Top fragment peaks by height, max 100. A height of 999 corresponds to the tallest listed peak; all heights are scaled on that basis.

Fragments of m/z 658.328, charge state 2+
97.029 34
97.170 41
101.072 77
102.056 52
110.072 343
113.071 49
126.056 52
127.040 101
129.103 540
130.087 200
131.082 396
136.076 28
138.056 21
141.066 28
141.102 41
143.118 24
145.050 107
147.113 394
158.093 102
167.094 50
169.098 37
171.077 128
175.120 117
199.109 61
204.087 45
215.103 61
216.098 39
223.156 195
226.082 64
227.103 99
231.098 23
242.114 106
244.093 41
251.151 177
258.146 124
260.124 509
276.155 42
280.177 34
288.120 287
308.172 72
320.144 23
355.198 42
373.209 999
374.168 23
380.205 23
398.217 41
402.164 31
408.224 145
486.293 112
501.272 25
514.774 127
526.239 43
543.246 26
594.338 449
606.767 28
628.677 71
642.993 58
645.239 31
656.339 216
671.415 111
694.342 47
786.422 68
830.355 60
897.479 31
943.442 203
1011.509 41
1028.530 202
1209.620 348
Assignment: [+57.0215]-TENQDGKIPEK
Chance of being right: 45%
Close rivals: TE[+57.0215]NQDGKIPEK (confidence 30%); anything else (confidence 25%)
Too few site-determining ions to place the modification firmly.
Annotation (first sequence): 373.209 (y3) | 129.103 (y1-H2O) | 260.124 (a2) | 131.082 (a1) | 147.113 (y1) | 288.120 (b2) | 943.442 (b8) | 1028.530 (y9) | 130.087 (y1-NH3) | 514.774 (y9(2+)) | 258.146 (y2-H2O) | 486.293 (y4) | 671.415 (y6) | 227.103 (int PE) | 101.072 (imm. Q) | 786.422 (y7) | 226.082 (int EN-H2O) | 199.109 (int PE-CO) | 830.355 (b7) | 102.056 (imm. E) | 276.155 (y2) | 355.198 (y3-H2O) | 244.093 (int EN) | 1011.509 (y9-NH3) | 216.098 (int EN-CO) | 402.164 (b3) | 897.479 (y8-NH3) | 645.239 (b5) | 374.168 (a3)

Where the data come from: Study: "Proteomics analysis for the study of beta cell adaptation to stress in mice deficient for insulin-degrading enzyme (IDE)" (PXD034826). Sample organism: Mus musculus. The sample: strain: NOD; material: pancreatic islets. enzyme=trypsin. The instrument used was timsTOF. The peak lists were processed by MaxQuant, which moves fragments of known charge to their 1+ m/z.